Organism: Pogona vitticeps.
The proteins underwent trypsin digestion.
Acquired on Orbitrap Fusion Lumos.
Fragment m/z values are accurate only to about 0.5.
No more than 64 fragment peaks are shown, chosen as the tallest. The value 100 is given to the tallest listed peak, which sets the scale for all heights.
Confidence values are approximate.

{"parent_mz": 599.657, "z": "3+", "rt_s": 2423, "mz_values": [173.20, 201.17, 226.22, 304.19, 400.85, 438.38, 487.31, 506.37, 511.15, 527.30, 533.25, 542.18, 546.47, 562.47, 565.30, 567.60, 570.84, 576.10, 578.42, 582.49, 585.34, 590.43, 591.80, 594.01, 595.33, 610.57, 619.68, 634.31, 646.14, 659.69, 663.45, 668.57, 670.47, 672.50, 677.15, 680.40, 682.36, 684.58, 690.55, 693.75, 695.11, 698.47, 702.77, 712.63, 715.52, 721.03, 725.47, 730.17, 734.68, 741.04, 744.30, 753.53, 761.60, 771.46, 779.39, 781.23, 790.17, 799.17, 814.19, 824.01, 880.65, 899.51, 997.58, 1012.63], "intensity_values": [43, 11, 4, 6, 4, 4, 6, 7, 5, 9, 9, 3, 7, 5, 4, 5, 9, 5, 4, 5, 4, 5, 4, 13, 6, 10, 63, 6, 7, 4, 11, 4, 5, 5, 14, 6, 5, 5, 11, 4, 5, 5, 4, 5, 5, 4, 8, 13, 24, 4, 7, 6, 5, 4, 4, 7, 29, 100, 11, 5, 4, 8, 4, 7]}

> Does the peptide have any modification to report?
No, nothing to report.

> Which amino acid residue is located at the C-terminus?
Residue: lysine (K).

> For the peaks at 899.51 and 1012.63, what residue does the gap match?
Observed difference: 113.12. Matching residue: leucine or isoleucine (L/I). Residue mass: 113.08.

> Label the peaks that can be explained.
y6 = 663.45 | y8 = 899.51 | y9 = 1012.63 | y11 2+ = 619.68 | y13 2+ = 734.68 | y14 2+ = 799.17 | y14 3+ = 533.25 | b2 = 201.17 | b9 = 997.58 | b13 2+ = 741.04 | y11-H2O 2+ = 610.57 | y13-H2O 2+ = 725.47 | a2 = 173.20 | y10 2+ or y15 3+ = 570.84 | y12 2+ or b12 2+ = 677.15 | y14-H2O 2+ or b14 2+ = 790.17 | p-H2O 3+ = 594.01

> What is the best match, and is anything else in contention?
SIEDDPKLVHSMKVAK, very high, 99%

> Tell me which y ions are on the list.
y6, y8, y9, y11, y13 and y14.

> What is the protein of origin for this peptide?
Nebulin isoform X1 (NEB, A0ABM5F1Q5), residues 3049 to 3064.

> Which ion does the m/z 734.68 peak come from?
m/z 734.68 is due to y13 2+, that is, the last 13 residues (DDPKLVHSMKVAK), charge 2+.

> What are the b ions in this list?
b2, b9 and b13.